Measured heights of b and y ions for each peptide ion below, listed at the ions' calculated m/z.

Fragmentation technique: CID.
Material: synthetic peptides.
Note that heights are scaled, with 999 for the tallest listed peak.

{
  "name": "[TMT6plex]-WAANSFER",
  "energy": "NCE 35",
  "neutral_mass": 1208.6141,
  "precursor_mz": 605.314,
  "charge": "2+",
  "data": [[175.119,150,"y1"],[269.635,90,"y4^2+"],[304.162,30,"y2"],[416.250,490,"b1"],[451.230,50,"y3"],[487.287,340,"b2"],[538.262,120,"y4"],[558.324,310,"b3"],[652.305,140,"y5"],[672.367,320,"b4"],[723.342,360,"y6"],[759.399,410,"b5"],[794.379,999,"y7"],[906.467,390,"b6"],[1035.510,939,"b7"]]
}

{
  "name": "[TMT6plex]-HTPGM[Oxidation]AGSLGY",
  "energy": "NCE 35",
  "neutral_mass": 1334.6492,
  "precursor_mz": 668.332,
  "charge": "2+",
  "data": [[239.103,21,"y2"],[352.187,42,"y3"],[367.229,74,"b1"],[385.197,74,"b5^2+"],[420.715,85,"b6^2+"],[439.219,21,"y4"],[449.226,244,"b7^2+"],[468.277,319,"b2"],[492.742,372,"b8^2+"],[496.240,21,"y5"],[549.284,319,"b9^2+"],[567.277,53,"y6"],[577.795,999,"b10^2+"],[622.351,42,"b4"],[714.313,11,"y7"],[769.386,96,"b5"],[840.424,106,"b6"],[868.387,298,"y9"],[897.445,74,"b7"],[969.435,42,"y10"],[984.477,64,"b8"]]
}

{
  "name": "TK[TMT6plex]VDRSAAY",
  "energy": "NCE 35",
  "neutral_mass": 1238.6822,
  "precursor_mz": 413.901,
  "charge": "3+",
  "data": [[182.081,140,"y1"],[230.160,50,"b2^2+"],[253.118,30,"y2"],[279.694,10,"b3^2+"],[391.196,120,"y7^2+"],[458.774,10,"b6^2+"],[459.313,130,"b2"],[494.293,130,"b7^2+"],[529.811,999,"b8^2+"],[567.289,10,"y5"],[682.315,50,"y6"],[781.384,40,"y7"]]
}

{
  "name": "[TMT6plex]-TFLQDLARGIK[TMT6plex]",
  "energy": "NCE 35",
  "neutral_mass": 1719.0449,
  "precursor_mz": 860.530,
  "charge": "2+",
  "data": [[331.218,90,"b1"],[376.276,270,"y1"],[443.805,170,"y6^2+"],[478.286,160,"b2"],[489.360,70,"y2"],[501.319,20,"y7^2+"],[546.381,200,"y3"],[565.348,20,"y8^2+"],[587.843,50,"b8^2+"],[591.370,130,"b3"],[616.353,70,"b9^2+"],[621.890,20,"y9^2+"],[672.896,60,"b10^2+"],[695.424,80,"y10^2+"],[702.482,80,"y4"],[719.429,140,"b4"],[773.519,190,"y5"],[834.456,999,"b5"],[886.604,879,"y6"],[947.540,90,"b6"],[1001.630,140,"y7"],[1018.577,90,"b7"],[1129.689,140,"y8"],[1174.678,110,"b8"],[1231.700,30,"b9"],[1242.773,110,"y9"],[1344.784,150,"b10"],[1389.842,130,"y10"]]
}

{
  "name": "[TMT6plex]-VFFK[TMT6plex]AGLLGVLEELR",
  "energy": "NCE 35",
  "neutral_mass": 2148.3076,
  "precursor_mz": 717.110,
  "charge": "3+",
  "data": [[288.203,210,"y2"],[329.239,105,"b1"],[330.190,18,"y5^2+"],[379.724,18,"y6^2+"],[408.235,70,"y7^2+"],[417.246,105,"y3"],[464.777,88,"y8^2+"],[476.307,88,"b2"],[490.820,140,"b4^2+"],[521.319,53,"y9^2+"],[526.339,210,"b5^2+"],[546.288,140,"y4"],[554.850,368,"b6^2+"],[585.348,35,"y11^2+"],[611.392,596,"b7^2+"],[623.375,53,"b3"],[659.372,140,"y5"],[667.934,543,"b8^2+"],[696.444,614,"b9^2+"],[745.979,403,"b10^2+"],[758.441,70,"y6"],[763.977,140,"y12^2+"],[802.521,368,"b11^2+"],[815.462,508,"y7"],[837.511,140,"y13^2+"],[867.042,701,"b12^2+"],[911.045,683,"y14^2+"],[928.546,333,"y8"],[931.563,999,"b13^2+"],[980.633,18,"b4"],[988.105,368,"b14^2+"],[1041.630,158,"y9"],[1051.670,18,"b5"],[1098.652,158,"y10"],[1108.692,105,"b6"],[1169.689,123,"y11"],[1221.776,70,"b7"],[1334.860,35,"b8"]]
}

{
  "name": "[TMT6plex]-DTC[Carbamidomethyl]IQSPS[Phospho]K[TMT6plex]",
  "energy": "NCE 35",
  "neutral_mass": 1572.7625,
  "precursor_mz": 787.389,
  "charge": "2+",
  "data": [[345.197,323,"b1"],[376.276,676,"y1"],[428.212,61,"y5^2+"],[446.245,121,"b2"],[543.274,303,"y2"],[564.770,61,"y7^2+"],[606.275,222,"b3"],[615.294,91,"y8^2+"],[640.327,313,"y3"],[719.360,333,"b4"],[727.359,353,"y4"],[847.418,575,"b5"],[855.417,20,"y5"],[934.450,999,"b6"],[968.502,81,"y6"],[1031.503,232,"b7"],[1128.532,40,"y7"],[1198.501,101,"b8"],[1229.580,192,"y8"]]
}

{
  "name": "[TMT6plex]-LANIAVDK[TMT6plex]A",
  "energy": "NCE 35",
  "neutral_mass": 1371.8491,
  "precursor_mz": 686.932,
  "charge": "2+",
  "data": [[343.254,599,"b1"],[414.291,170,"b2"],[447.313,999,"y2"],[528.334,330,"b3"],[562.340,150,"y3"],[641.418,360,"b4"],[642.408,519,"b8^2+"],[661.408,140,"y4"],[712.456,180,"b5"],[732.445,380,"y5"],[811.524,160,"b6"],[845.529,130,"y6"],[926.551,859,"b7"],[959.572,200,"y7"],[1030.609,290,"y8"]]
}